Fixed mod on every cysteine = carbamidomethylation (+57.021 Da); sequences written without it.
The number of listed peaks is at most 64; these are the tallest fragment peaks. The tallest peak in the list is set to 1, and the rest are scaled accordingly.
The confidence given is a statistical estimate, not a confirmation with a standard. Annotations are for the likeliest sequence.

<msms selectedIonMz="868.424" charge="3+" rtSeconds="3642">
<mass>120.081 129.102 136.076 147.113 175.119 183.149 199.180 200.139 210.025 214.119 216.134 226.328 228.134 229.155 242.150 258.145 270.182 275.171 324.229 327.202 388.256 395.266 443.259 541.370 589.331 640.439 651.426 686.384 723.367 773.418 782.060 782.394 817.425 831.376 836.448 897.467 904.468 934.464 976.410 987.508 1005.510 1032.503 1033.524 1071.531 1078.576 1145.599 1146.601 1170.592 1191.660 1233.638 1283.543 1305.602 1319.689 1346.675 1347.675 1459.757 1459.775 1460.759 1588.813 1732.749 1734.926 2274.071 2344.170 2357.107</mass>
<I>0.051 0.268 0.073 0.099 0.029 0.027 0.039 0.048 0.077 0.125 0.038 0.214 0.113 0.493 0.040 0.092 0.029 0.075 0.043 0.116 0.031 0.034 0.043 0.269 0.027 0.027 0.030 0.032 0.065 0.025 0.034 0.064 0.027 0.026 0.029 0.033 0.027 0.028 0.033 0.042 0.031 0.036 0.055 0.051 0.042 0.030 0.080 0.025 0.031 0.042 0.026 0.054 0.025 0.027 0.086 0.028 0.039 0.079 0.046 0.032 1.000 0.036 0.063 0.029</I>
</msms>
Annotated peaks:
y2 +PL 229.155
y8 934.464
y9 +A 1005.510
y12 +GEN 1305.602
b2 +VN 214.119
b3 +L 327.202
b10 1071.531
b11 +V 1170.592
b21 2274.071
b22-H2O 2357.107
internal NLKS 443.259
immonium F 120.081
Interpretation: VNLKSPSSEEVQGENAGREFDTPL
Certainty: 90%
Mods: none
Elemental formula: C110H175N31O42
Calculated mass: 2602.2511 Da
Backbone bonds with an ion: 9 of 23
From protein: 1-phosphatidylinositol 4,5-bisphosphate phosphodiesterase beta-1 (Plcb1, P10687)
Order not shown by the fragments: V1-N2, K4-E10, G13-N15, G17-D21, P23-L24

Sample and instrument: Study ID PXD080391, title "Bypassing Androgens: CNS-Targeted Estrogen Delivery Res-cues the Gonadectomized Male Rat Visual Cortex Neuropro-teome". Origin (species): Rattus norvegicus. Recorded for this sample: strain: Brown Norway; material: visual cortex. The peptides result from digestion with trypsin. The measurements were made on Orbitrap Exploris 480.